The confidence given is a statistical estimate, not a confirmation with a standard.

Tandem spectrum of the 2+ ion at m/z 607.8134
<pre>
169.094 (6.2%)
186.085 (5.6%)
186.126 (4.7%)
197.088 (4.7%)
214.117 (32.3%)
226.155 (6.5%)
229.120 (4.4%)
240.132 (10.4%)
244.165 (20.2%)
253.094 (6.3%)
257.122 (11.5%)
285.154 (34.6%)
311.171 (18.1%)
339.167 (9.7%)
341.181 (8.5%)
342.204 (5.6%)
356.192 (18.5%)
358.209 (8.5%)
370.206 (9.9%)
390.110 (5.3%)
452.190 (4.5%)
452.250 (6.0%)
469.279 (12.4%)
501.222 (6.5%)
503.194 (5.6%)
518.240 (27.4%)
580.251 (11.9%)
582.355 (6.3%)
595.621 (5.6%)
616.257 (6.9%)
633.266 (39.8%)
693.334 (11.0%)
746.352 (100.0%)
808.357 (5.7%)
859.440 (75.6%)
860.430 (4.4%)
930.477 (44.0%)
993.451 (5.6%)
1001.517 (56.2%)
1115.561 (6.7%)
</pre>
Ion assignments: 244.165 y2 | 358.209 y3 | 518.240 y4 | 633.266 y5 | 746.352 y6 | 859.440 y7 | 930.477 y8 | 1001.517 y9 | 1115.561 y10 | 214.117 b2 | 285.154 b3 | 356.192 b4 | 469.279 b5 | 582.355 b6 | 226.155 y2-H2O | 341.181 y3-NH3 | 501.222 y4-NH3 | 339.167 b4-NH3 | 452.250 b5-NH3 | 186.126 a2 | 229.120 internal LD | 342.204 internal ILD | 390.110 internal DC[Carbamidomethyl]N | 503.194 internal LDC[Carbamidomethyl]N
First choice: VNAAILDC[Carbamidomethyl]NPK
Confidence: very strong, 99%
Elemental formula: C51H87N15O17S; Calculated mass: 1213.6125 Da; Precursor error: -0.2 ppm; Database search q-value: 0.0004; Residues the ladder does not order: P10-K11

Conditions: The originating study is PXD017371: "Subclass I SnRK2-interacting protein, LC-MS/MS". The sample analysed here came from Arabidopsis thaliana. Subclass I SnRK2-GFP or GFP-only expressing Arabidopsis seedlings were treated with mannitol and immunoprecipitated with anti-GFP beads to find interacting proteins. Identified by LC-MS/MS, with GFP-only plants as the control for nonspecific binders. Co-IP with anti-GFP MicroBeads, in-gel Trypsin/Lys-C digestion, GL-Tip SDB/GC desalting; nanoLC (C18 monolithic column) with TripleTOF 5600, top 20 data-dependent MS/MS. Experimental condition: material: seedlings, GFP immunoprecipitate; extract: anti-GFP co-immunoprecipitation. Proteins were proteolysed with trypsin. The experiment used TripleTOF 5600 as its mass spectrometer.